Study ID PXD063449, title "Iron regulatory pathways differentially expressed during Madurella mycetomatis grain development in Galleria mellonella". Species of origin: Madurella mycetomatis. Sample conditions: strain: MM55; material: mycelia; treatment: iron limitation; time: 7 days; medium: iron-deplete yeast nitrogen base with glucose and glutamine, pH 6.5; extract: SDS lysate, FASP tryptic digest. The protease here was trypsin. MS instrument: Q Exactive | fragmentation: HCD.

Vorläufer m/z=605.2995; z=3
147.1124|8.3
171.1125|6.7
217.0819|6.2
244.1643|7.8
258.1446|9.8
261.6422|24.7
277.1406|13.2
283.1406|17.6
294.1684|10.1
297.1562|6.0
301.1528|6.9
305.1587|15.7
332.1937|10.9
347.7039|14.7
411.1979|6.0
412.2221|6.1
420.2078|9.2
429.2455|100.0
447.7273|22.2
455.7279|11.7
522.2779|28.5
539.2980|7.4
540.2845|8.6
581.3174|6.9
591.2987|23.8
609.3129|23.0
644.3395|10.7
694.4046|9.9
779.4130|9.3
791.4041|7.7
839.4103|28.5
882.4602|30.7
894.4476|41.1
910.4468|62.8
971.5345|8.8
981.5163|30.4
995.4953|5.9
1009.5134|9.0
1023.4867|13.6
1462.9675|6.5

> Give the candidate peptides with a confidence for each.
HRIDSLGDEFSQPGQK
Confidence: almost certain, 99%

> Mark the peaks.
147.1124: y1, 171.1125: int(LG), 258.1446: y2-NH3, 261.6422: b4^2, 277.1406: b2-NH3, 283.1406: int(QPG), 294.1684: b2, 305.1587: b5^2, 332.1937: y3, 411.1979: int(QPGQ), 412.2221: y4-NH3, 429.2455: y4, 447.7273: b8^2, 522.2779: b4, 540.2845: y5-NH3, 581.3174: a5, 591.2987: b5-H2O, 609.3129: b5, 644.3395: y6, 779.4130: b7, 791.4041: y7, 894.4476: b8, 995.4953: a9, 1023.4867: b9

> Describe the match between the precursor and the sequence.
The calculated value is m/z 605.2991, and the resulting error is +0.7 ppm.